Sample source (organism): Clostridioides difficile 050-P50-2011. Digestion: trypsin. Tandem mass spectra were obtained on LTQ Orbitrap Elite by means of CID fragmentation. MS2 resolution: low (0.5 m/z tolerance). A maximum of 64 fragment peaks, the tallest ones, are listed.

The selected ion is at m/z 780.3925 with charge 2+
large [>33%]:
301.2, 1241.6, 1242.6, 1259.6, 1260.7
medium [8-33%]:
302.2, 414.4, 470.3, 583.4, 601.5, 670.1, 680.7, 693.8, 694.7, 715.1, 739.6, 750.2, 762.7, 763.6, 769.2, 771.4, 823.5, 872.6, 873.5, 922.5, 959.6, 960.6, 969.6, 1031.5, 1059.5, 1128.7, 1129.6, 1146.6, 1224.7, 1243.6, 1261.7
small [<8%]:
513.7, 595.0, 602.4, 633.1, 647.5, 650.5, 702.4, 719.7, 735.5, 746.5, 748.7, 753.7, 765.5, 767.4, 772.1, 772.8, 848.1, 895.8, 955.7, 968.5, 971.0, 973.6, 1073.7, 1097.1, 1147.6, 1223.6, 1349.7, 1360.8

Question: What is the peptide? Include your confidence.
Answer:
#1 SIDDGLSTDEIIPGK, 0.99

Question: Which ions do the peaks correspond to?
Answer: y3 = 301.2; y4 = 414.4; y8 = 872.6; y9 = 959.6; y11 = 1129.6; y13 2+ = 680.7; b6 = 601.5; b11 = 1146.6; b12 = 1259.6; y7-H2O = 753.7; b5-H2O = 470.3; b6-H2O = 583.4; b11-H2O = 1128.7; b12-H2O = 1241.6; y8 isotope = 873.5; y9 isotope = 960.6; b11 isotope = 1147.6; b12 isotope = 1260.7

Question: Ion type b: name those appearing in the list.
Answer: b6, b11 and b12.

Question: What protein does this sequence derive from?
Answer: L-serine dehydratase (sdaB, A0A161KSB2), residues 170 to 184 (shared; other genes: 1).